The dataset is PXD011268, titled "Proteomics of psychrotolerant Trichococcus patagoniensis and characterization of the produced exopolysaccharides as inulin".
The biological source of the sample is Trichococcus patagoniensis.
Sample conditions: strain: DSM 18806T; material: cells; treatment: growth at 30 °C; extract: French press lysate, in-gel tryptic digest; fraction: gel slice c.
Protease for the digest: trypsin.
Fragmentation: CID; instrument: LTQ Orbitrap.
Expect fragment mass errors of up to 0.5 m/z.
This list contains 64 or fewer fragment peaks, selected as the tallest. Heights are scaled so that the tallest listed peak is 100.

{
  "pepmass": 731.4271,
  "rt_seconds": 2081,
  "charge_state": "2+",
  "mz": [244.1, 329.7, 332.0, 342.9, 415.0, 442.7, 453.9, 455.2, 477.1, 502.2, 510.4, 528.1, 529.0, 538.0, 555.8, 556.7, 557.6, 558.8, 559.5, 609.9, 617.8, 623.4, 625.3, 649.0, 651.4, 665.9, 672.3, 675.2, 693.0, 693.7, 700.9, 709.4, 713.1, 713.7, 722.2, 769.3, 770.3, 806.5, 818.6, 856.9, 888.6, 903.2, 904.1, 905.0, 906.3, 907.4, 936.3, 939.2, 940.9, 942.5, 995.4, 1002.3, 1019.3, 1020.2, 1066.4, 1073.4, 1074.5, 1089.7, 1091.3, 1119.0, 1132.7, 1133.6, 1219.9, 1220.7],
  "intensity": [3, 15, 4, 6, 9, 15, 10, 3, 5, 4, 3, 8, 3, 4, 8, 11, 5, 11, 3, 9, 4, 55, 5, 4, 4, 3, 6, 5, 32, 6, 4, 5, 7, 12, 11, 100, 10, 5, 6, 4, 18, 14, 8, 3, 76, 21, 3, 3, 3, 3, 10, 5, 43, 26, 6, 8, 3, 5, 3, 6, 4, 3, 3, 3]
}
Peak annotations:
332.0  y3
502.2  y5
558.8  y6
769.3  y8
906.3  y9
453.9  y9^2+
1019.3  y10
623.4  y12^2+
329.7  b3
693.0  b6
903.2  b8
1073.4  b10
1002.3  y10-NH3
538.0  b5-H2O
675.2  b6-H2O
556.7  b11-H2O^2+
415.0  a4
528.1  a5
722.2  precursor-H2O^2+
770.3  y8 isotope
904.1  b8 isotope
907.4  y9 isotope
1020.2  y10 isotope
1074.5  b10 isotope
Peptide call: TDLLIHPIGLGANK
Certainty: almost certain
Formula: C66H112N18O19
Monoisotopic mass: 1460.8351 Da
Precursor mass error: +3.1 ppm
Bonds covered: 9 of 13
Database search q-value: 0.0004
Source protein: Aryl-alcohol dehydrogenase-like predicted oxidoreductase (C8U37_1303, A0A2T5I8X1)
Position in protein: 10-23